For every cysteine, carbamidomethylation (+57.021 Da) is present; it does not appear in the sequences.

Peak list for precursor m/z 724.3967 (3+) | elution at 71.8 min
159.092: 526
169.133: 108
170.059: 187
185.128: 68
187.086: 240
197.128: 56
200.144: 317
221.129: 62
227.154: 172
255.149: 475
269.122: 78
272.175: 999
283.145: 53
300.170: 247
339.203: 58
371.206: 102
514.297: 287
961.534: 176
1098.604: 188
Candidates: {"WIAALTFGNVHGVYKPGNVK": "good"}
Formula: C103H155N27O25 | Calculated monoisotopic mass: 2170.1687 Da | Intensity explained: 57% | Backbone bonds with an ion: 4 of 19 | Stretches of unproven order: W1-I2, A4-V10, H11-K15, P16-K20
Fragment assignments: 514.297 = y5 | 1098.604 = y10 | 300.170 = b2 | 371.206 = b3 | 272.175 = a2 | 185.128 = int. IA | 269.122 = int. PGN | 159.092 = W immonium

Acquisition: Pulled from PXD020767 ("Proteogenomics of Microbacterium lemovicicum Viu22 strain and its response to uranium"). Derived from Microbacterium sp. LEw-1055. Conditions of this sample: strain: Viu22. The peptides result from digestion with trypsin. Instrument = Q Exactive HF.